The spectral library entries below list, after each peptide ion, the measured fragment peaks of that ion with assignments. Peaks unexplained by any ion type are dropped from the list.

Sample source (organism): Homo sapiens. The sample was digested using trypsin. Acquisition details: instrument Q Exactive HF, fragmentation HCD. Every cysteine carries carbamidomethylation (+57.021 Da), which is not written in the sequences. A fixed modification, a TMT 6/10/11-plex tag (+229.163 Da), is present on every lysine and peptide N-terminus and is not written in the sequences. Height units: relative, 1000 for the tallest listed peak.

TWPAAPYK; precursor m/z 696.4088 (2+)
mz 136.076 intensity 126 Y immonium; mz 141.102 intensity 51 internal PA-CO; mz 159.092 intensity 96 W immonium; mz 169.097 intensity 119 internal PA; mz 230.170 intensity 975 intact tag;
mz 240.134 intensity 95 internal PAA; mz 303.223 intensity 320 a_1; mz 331.218 intensity 785 b_1; mz 337.187 intensity 16 internal PAAP; mz 355.176 intensity 44 internal WPA;
mz 359.249 intensity 15 y_1-NH3; mz 376.276 intensity 387 y_1; mz 426.214 intensity 14 internal WPAA; mz 489.302 intensity 268 a_2; mz 499.287 intensity 65 b_2-H2O;
mz 517.297 intensity 346 b_2; mz 539.339 intensity 129 y_2; mz 596.338 intensity 16 b_3-H2O; mz 614.351 intensity 21 b_3; mz 618.380 intensity 17 y_3-H2O;
mz 636.392 intensity 1000 y_3; mz 657.392 intensity 100 a_4; mz 685.387 intensity 256 b_4; mz 707.429 intensity 257 y_4; mz 728.429 intensity 107 a_5;
mz 756.424 intensity 149 b_5; mz 778.465 intensity 102 y_5; mz 875.519 intensity 417 y_6; mz 1061.599 intensity 42 y_7
Estimated confidence: confident, 99%